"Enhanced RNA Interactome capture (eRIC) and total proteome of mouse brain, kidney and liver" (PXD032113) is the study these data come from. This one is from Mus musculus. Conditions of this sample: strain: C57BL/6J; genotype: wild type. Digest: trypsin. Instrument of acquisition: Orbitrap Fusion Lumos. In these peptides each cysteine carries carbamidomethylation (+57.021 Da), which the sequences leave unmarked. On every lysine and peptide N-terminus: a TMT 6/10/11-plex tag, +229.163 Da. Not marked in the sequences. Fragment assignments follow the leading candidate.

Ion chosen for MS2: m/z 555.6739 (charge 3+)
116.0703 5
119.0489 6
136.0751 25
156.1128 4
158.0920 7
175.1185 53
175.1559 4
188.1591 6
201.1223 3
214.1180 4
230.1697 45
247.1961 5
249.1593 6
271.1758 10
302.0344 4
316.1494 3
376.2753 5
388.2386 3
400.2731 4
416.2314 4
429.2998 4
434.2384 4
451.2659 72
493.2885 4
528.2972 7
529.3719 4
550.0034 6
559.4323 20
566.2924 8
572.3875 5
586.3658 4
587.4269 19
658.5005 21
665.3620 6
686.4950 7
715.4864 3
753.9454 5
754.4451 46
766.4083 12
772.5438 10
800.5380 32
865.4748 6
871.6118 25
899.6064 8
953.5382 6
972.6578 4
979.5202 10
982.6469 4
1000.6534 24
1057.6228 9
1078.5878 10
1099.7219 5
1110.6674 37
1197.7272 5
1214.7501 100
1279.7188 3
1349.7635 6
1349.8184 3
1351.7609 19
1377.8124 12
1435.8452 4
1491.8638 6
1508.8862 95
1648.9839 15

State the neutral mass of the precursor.
It comes to 1664.000 Da, via (m/z − 1.00728) × 3.

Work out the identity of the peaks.
| m/z | ion |
|---|---|
| 175.1185 | y1 +R |
| 451.2659 | y3 +YI |
| 566.2924 | y4 +D |
| 665.3620 | y5 +V |
| 766.4083 | y6 +T |
| 865.4748 | y7 +V |
| 979.5202 | y8 +N |
| 1078.5878 | y9 +V |
| 587.4269 | b1 +K |
| 686.4950 | b2 +V |
| 800.5380 | b3 +N |
| 899.6064 | b4 +V |
| 1000.6534 | b5 +T |
| 1099.7219 | b6 +V |
| 1214.7501 | b7 +D |
| 1377.8124 | b8 +Y |
| 158.0920 | y1-NH3 |
| 271.1758 | y2-NH3 |
| 434.2384 | y3-NH3 |
| 982.6469 | b5-H2O |
| 1197.7272 | b7-NH3 |
| 559.4323 | a1 |
| 658.5005 | a2 |
| 772.5438 | a3 |
| 871.6118 | a4 |
| 972.6578 | a5 |
| 1349.8184 | a8 |
| 550.0034 | p-NH3+++ |
| 201.1223 | internal-VT |
| 214.1180 | internal-VN |
| 316.1494 | internal-TVD |
| 136.0751 | imm Y |
| 230.1697 | tag ion |

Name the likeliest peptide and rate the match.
{"KVNVTVDYIR": "very high, 99%"}

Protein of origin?
Staphylococcal nuclease domain-containing protein 1 (Snd1, Q78PY7), residues 414 to 423.